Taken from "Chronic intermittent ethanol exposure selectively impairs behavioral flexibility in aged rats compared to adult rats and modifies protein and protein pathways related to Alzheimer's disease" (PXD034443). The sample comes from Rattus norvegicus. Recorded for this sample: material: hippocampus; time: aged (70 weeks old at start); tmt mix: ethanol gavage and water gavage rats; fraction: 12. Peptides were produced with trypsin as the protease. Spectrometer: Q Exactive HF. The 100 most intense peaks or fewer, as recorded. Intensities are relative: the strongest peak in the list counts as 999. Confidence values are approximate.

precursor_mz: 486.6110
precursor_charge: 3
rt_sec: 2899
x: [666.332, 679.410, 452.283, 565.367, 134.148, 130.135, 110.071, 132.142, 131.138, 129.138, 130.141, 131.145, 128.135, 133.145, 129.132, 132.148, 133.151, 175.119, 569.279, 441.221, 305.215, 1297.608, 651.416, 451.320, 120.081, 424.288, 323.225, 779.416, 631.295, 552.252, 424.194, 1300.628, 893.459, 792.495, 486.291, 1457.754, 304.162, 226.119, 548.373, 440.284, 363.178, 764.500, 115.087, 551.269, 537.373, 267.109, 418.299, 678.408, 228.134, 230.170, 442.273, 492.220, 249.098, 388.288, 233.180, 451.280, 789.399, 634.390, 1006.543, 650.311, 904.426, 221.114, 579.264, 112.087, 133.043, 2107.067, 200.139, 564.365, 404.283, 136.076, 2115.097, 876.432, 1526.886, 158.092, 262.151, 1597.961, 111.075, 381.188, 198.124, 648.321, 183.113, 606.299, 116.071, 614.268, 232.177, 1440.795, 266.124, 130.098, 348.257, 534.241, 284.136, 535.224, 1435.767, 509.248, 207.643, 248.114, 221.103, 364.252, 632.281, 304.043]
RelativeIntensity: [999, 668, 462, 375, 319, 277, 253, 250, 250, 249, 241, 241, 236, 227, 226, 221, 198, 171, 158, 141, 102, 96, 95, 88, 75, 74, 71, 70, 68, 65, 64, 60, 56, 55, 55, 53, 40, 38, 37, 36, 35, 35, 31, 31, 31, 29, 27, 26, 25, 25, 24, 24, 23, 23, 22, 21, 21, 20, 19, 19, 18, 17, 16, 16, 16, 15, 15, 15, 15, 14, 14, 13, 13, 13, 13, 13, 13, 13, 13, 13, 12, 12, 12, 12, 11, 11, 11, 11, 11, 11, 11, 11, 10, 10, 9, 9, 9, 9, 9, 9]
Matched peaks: 175.119 y1, 304.162 y2, 441.221 y3, 221.114 y3^2, 569.279 y4, 666.332 y5, 779.416 y6, 893.459 y7, 1006.543 y8, 452.283 b1, 565.367 b2, 679.410 b3, 792.495 b4, 158.092 y1-17, 424.194 y3-17, 551.269 y4-18, 552.252 y4-17, 648.321 y5-18, 876.432 y7-17, 424.288 a1, 537.373 a2, 651.416 a3, 764.500 a4, 198.124 internal-PQ-28, 200.139 internal-LN-28, 226.119 internal-PQ, 228.134 internal-LN, 249.098 internal-HE-18, 266.124 internal-QH, 267.109 internal-HE, 363.178 internal-PQH, 492.220 internal-PQHE, 110.071 imm(H), 112.087 imm(R-17), 120.081 imm(F), 305.215 cleaved tag, 128.135 tag reporter, 129.132 tag reporter, 129.138 tag reporter, 130.135 tag reporter, 130.141 tag reporter, 131.138 tag reporter, 131.145 tag reporter, 132.142 tag reporter, 132.148 tag reporter, 133.145 tag reporter, 133.151 tag reporter, 134.148 tag reporter, 111.075 imm(H) M+1
Top hit: (tmtpro)-FLNLPQHER
Estimated confidence: near certain, 99%
PTMs: a TMTpro tag on the N-terminus; Chemical formula: C60[13C]7H105N17[15N]2O17; Calculated mass: 1456.8111 Da; Mass error: +0.0 ppm; Matched intensity: 86%; Taxon: Rattus norvegicus